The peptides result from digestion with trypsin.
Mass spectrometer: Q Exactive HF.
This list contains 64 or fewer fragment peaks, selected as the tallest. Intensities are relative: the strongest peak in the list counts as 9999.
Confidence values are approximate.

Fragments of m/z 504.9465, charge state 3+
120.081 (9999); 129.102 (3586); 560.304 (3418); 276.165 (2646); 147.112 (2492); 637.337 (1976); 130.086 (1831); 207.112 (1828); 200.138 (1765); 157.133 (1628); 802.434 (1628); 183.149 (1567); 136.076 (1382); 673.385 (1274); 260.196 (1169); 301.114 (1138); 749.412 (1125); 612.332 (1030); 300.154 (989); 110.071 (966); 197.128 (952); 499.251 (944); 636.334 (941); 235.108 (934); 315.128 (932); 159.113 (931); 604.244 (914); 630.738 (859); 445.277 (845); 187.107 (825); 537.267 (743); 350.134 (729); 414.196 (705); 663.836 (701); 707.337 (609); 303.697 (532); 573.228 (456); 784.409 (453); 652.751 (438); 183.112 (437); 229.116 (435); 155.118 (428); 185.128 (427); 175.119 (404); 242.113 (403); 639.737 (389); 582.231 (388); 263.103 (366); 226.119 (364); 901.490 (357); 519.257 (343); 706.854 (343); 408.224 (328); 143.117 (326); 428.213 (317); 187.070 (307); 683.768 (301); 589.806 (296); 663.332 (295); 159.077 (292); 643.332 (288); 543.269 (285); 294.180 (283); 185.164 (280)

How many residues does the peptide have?
14 amino acid residues.

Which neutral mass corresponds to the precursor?
It is 1511.818 Da, since (m/z − 1.00728) × 3 gives that value.

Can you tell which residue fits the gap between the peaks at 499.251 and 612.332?
A residue mass of 113.084, that of leucine or isoleucine (L/I), matches the observed gap of 113.081.

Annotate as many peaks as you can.
147.112 (y(1)) | 260.196 (y(2)) | 445.277 (y(4)) | 560.304 (y(5)) | 673.385 (y(6)) | 802.434 (y(7)) | 901.490 (y(8)) | 185.128 (b(2)) | 300.154 (b(3)) | 499.251 (b(5)) | 612.332 (b(6)) | 129.102 (y(1)-H2O) | 130.086 (y(1)-NH3) | 543.269 (y(5)-NH3) | 784.409 (y(7)-H2O) | 157.133 (a(2)) | 301.114 (internal-DGQ) | 315.128 (internal-DAQ) | 414.196 (internal-IDGQ) | 428.213 (internal-LDAQ)

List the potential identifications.
  ALDAQLVEIDGQLK | 99%
Likely co-fragmented peptide: VSFDADKLVENFK, charge 3, m/z 504.60; its peaks: 187.107 (b(2)) | 294.180 (y(2)) | 408.224 (y(3)) | 537.267 (y(4)) | 636.334 (y(5)) | 749.412 (y(6))